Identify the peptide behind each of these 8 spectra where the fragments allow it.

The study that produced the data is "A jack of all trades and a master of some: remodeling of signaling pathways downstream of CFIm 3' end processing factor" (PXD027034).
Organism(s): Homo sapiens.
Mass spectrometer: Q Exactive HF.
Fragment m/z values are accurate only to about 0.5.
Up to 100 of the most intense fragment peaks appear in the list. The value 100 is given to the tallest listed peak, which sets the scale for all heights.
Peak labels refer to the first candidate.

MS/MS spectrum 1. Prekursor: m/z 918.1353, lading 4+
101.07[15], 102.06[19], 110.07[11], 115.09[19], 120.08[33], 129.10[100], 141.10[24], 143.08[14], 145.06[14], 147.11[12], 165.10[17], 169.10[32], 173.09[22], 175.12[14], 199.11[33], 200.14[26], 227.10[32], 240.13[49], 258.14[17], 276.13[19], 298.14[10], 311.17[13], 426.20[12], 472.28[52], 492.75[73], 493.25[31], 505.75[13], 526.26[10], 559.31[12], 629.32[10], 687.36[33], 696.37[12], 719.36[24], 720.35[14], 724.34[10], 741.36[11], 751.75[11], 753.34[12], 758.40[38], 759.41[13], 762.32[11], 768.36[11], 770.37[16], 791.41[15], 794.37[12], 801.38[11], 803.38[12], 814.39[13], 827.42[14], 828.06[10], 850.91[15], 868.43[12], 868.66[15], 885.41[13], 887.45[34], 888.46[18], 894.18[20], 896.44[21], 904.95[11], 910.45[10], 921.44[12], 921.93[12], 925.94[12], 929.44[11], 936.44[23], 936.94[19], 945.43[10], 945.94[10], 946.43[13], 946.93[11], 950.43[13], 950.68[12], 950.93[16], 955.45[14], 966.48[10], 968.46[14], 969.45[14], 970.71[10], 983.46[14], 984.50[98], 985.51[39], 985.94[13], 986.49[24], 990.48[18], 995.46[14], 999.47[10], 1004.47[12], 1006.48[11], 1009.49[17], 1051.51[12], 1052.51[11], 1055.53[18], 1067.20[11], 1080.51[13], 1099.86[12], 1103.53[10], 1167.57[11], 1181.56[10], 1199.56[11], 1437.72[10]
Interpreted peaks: nothing assigned
ID: no confident match

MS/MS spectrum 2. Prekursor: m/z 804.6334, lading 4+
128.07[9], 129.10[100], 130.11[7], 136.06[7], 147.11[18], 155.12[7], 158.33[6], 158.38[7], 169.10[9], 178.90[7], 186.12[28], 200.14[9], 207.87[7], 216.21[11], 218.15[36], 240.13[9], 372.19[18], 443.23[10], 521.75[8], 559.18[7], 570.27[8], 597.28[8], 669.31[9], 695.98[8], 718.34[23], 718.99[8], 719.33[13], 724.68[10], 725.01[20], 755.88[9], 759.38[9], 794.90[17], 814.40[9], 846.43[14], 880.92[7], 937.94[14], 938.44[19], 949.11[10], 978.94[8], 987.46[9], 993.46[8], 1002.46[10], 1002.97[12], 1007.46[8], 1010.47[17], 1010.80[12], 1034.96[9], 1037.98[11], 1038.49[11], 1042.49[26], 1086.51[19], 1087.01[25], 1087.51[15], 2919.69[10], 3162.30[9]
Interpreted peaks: nothing assigned
ID: unidentified

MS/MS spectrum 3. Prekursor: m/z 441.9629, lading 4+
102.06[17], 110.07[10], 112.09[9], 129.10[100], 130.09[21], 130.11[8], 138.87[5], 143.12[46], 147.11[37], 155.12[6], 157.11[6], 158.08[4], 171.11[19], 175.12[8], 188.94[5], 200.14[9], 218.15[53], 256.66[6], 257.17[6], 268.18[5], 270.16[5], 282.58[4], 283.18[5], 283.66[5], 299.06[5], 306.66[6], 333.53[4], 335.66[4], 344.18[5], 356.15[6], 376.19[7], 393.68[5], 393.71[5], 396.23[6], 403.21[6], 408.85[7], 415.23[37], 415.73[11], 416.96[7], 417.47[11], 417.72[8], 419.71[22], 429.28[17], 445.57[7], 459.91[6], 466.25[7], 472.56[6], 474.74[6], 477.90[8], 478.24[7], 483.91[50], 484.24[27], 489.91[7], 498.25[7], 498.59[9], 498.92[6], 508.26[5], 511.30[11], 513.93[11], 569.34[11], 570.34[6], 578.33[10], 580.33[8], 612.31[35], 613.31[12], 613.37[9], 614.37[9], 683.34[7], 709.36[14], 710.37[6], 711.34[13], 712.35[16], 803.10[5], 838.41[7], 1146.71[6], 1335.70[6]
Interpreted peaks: 147.11 = y1; 478.24 = y4; 415.23 = y7++; 498.59 = y8++; 484.24 = b11+++; 129.10 = y1-H2O; 513.93 = y13-H3PO4+++; 838.41 = b7-H3PO4; 419.71 = b7-H3PO4++; 712.35 = b12-H3PO4++; 417.47 = prec-H3PO4++++; 110.07 = immonium H
ID: KMESRHS[+79.9663]HLTYAPK (toss-up); or KMES[+79.9663]RHSHLTYAPK (long shot); or KMESRHSHLT[+79.9663]YAPK (long shot); or KMES[+79.9663]RHSHLTYPAK (long shot)

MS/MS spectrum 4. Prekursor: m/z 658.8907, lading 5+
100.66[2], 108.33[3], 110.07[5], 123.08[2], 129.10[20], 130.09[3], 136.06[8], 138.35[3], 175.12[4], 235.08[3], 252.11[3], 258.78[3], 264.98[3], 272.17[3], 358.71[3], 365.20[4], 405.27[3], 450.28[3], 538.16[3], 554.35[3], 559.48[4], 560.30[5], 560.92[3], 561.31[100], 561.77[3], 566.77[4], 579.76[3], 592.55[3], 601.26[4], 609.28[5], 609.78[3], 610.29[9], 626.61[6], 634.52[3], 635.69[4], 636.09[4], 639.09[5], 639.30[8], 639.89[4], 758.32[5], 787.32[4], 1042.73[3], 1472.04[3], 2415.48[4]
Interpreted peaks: nothing assigned
ID: not identified

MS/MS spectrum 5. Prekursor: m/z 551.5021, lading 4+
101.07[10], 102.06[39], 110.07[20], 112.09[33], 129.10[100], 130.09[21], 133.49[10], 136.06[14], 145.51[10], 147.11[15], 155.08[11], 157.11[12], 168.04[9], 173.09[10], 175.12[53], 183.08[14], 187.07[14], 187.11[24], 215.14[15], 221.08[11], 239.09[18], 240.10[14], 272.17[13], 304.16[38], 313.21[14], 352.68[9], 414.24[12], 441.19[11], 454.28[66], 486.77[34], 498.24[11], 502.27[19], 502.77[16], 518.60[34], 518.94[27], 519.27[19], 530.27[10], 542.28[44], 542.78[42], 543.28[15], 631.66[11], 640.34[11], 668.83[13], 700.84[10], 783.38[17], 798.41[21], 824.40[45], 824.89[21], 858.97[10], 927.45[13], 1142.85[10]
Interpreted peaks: nothing assigned
ID: no reliable match

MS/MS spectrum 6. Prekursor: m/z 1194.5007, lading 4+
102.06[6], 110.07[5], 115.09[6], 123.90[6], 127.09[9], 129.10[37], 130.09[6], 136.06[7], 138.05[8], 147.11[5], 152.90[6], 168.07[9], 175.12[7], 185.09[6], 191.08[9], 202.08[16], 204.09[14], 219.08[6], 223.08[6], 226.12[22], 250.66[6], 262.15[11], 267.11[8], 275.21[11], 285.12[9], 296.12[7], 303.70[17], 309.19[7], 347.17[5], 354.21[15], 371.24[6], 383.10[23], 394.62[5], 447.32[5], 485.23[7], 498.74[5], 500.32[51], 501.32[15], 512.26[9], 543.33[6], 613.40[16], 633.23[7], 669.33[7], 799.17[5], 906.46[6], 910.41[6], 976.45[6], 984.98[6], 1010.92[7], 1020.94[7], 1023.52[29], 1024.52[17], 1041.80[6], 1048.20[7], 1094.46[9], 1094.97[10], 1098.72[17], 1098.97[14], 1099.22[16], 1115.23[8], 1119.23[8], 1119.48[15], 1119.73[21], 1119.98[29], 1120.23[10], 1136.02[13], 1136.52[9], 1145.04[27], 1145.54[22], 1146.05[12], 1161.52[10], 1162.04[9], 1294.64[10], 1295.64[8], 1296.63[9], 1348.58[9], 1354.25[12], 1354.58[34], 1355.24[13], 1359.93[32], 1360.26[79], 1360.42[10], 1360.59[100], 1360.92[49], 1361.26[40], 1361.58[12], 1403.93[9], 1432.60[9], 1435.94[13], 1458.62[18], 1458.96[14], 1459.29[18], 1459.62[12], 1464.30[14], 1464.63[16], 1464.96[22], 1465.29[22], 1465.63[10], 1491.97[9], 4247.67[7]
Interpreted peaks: nothing assigned
ID: unassigned

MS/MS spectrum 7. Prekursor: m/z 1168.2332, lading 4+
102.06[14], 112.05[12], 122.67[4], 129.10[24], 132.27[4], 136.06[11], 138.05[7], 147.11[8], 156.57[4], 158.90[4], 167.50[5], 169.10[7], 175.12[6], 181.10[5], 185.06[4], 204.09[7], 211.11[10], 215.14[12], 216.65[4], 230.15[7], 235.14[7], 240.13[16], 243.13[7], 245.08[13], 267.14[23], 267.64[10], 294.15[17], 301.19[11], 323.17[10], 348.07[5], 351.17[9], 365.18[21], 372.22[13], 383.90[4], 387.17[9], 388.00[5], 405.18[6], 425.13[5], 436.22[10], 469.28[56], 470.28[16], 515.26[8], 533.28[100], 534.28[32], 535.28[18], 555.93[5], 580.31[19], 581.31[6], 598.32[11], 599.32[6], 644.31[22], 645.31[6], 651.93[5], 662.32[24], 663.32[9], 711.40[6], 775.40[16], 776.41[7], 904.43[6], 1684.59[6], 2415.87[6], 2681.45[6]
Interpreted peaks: nothing assigned
ID: not identified

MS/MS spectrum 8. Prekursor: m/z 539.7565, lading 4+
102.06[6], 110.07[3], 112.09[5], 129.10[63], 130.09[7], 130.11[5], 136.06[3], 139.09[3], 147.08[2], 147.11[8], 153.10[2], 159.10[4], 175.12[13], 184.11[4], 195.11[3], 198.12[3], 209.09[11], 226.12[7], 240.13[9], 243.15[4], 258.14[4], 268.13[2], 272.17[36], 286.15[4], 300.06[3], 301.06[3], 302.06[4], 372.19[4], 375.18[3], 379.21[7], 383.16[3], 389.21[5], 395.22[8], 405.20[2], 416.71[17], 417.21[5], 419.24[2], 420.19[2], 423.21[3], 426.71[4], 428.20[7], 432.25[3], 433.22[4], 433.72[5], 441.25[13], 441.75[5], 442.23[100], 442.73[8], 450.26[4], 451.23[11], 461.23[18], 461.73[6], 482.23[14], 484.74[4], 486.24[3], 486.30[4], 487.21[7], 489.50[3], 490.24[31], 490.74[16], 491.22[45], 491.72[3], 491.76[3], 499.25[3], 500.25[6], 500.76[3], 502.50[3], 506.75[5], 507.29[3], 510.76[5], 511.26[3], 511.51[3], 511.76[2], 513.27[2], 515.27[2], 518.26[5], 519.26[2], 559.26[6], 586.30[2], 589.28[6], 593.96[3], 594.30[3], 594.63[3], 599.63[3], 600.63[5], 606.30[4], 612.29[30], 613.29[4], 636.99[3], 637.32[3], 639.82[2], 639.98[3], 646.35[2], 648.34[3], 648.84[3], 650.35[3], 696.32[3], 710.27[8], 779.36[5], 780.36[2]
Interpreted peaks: 175.12 = y1; 372.19 = b3; 499.25 = y5-H3PO4; 451.23 = y9-H3PO4++; 159.10 = immonium W
ID: KSRAAGGGASWELC[+57.0215]AGALS[+79.9663]AR (toss-up)